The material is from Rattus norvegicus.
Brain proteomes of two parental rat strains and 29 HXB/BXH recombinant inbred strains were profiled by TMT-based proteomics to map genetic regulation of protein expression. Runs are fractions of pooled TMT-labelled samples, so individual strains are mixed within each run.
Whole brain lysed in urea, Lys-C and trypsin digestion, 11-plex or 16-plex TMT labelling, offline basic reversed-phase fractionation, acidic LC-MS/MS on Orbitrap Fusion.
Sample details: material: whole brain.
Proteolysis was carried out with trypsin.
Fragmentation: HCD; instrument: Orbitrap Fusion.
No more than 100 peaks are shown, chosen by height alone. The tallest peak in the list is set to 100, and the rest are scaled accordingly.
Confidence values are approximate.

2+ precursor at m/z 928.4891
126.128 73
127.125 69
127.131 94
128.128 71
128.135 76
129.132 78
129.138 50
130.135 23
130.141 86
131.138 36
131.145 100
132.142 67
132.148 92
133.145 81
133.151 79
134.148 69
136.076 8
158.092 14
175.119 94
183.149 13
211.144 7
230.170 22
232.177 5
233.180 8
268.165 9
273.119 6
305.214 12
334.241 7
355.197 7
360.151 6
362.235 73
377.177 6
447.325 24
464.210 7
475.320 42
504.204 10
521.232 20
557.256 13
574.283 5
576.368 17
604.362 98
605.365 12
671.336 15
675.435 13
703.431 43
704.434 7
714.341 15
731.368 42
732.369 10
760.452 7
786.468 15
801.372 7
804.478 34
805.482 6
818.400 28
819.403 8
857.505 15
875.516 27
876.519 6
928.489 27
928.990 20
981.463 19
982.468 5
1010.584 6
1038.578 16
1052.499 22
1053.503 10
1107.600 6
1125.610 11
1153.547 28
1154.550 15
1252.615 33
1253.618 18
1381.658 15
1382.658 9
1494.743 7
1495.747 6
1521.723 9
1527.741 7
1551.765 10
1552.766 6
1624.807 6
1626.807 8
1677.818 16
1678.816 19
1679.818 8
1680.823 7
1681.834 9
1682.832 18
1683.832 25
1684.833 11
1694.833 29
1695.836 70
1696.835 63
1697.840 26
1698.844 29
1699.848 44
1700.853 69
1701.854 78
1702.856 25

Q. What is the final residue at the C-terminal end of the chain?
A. It is arginine (R).

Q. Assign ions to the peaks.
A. 126.128 is reporter, 127.125 is reporter, 127.131 is reporter, 128.128 is reporter, 128.135 is reporter, 129.132 is reporter, 129.138 is reporter, 130.135 is reporter, 130.141 is reporter, 131.138 is reporter, 131.145 is reporter, 132.142 is reporter, 132.148 is reporter, 133.145 is reporter, 133.151 is reporter, 134.148 is reporter, 136.076 is imm. Y, 158.092 is y1-NH3, 175.119 is y1, 183.149 is int. PL-CO, 211.144 is int. PL, 268.165 is int. PLG, 273.119 is y2-NH3, 305.214 is tag ion, 334.241 is a1, 355.197 is int. SPLG, 360.151 is y3-NH3, 362.235 is b1, 377.177 is y3, 447.325 is a2, 464.210 is y4, 475.320 is b2, 504.204 is y5-NH3, 521.232 is y5, 557.256 is int. PLGSSD, 576.368 is a3, 604.362 is b3, 605.365 is b3 13C, 675.435 is a4, 703.431 is b4, 704.434 is b4 13C, 714.341 is y7-NH3, 731.368 is y7, 732.369 is y7 13C, 786.468 is b5-H2O, 801.372 is y8-NH3, 804.478 is b5, 805.482 is b5 13C, 818.400 is y8, 819.403 is y8 13C, 857.505 is b6-H2O, 875.516 is b6, 876.519 is b6 13C, 928.489 is parent++, 928.990 is parent++ 13C, 981.463 is y9, 982.468 is y9 13C, 1010.584 is a7, 1038.578 is b7, 1052.499 is y10, 1053.503 is y10 13C, 1107.600 is b8-H2O, 1125.610 is b8, 1153.547 is y11, 1154.550 is y11 13C, 1252.615 is y12, 1253.618 is y12 13C, 1381.658 is y13, 1382.658 is y13 13C, 1494.743 is y14, 1495.747 is y14 13C

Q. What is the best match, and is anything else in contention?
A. (tmtpro)-GLEVTAYSPLGSSDR
ID confidence: confident

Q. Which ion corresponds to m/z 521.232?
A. The ion y5 gives the peak at m/z 521.232; it corresponds to the last 5 residues (GSSDR), charge 1+.

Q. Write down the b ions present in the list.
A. b1, b2, b3, b4, b5, b6, b7 and b8.

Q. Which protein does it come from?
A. Aldo-keto reductase family 1 member A1 (Akr1a1, P51635), residues 204 to 218.

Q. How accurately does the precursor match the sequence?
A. Referenced to the computed m/z of 928.4897, the error is -0.6 ppm.